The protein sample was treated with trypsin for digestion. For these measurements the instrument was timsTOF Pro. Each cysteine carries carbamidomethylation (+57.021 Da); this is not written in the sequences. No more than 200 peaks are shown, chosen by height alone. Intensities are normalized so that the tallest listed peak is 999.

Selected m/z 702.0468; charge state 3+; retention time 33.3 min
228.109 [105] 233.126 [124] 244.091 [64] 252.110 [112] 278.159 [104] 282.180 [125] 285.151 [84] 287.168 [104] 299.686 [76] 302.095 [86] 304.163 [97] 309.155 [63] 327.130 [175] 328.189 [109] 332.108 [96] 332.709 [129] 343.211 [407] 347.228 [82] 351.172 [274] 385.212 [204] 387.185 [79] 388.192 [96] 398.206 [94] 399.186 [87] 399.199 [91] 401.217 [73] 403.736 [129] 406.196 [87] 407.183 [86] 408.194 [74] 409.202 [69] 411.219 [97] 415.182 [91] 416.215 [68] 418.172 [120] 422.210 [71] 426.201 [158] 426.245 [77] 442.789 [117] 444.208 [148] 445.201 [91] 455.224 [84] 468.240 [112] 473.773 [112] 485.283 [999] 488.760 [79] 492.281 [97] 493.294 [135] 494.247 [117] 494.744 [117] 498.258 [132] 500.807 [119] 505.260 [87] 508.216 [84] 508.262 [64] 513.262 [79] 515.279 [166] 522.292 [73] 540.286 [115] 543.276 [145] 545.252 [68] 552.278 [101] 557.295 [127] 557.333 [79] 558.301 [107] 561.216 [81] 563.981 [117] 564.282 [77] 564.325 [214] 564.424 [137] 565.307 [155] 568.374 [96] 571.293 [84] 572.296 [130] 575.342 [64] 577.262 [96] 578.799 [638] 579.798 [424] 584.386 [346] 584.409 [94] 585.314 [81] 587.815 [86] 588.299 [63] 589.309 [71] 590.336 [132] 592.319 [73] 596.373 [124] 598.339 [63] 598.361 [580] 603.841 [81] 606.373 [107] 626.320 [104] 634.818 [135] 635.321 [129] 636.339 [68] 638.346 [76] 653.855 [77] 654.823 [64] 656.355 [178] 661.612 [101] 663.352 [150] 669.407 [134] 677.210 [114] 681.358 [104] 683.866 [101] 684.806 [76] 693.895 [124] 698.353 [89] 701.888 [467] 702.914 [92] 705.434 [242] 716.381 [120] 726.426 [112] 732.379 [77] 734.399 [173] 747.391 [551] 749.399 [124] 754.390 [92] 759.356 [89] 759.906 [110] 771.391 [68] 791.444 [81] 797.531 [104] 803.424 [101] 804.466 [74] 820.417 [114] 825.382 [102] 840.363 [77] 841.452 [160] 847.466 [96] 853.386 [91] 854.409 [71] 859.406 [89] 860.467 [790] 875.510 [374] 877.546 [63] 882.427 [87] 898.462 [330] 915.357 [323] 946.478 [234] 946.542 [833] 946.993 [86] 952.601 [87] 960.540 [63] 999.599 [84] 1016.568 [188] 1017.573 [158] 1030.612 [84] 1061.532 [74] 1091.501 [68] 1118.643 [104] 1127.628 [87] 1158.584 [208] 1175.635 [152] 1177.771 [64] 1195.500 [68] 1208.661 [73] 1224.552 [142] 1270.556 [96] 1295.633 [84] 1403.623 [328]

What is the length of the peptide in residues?
22 amino acid residues.

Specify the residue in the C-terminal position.
That is arginine (R).

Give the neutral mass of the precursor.
First m/z − 1.00728, then × 3: 2103.119 Da.

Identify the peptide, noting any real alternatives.
1. VLVAVNHAAAPYGDGALAAPAR - 99%

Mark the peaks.
- 485.283: y5
- 946.542: b10
- 598.361: y6
- 343.211: y3
- 875.510: b9
- 898.462: y10
- 946.478: y20²⁺
- 1158.584: y12
- 841.452: y9
- 669.407: y7
- 596.373: b6
- 473.773: b10²⁺
- 726.426: y8
- 681.358: b14-NH3²⁺
- 571.293: y12-NH3²⁺
- 603.841: b12²⁺
- 299.686: y6²⁺
- 804.466: b8
- 1061.532: y11
- 522.292: b11²⁺
- 422.210: int(AVNH)
- 244.091: int(DGA)
Likely also present: VEGTGVLGDEVTVK [z=2] - y3 347.228, b4 387.185, b5 444.208, b6 543.276, b7 656.355, y8 860.467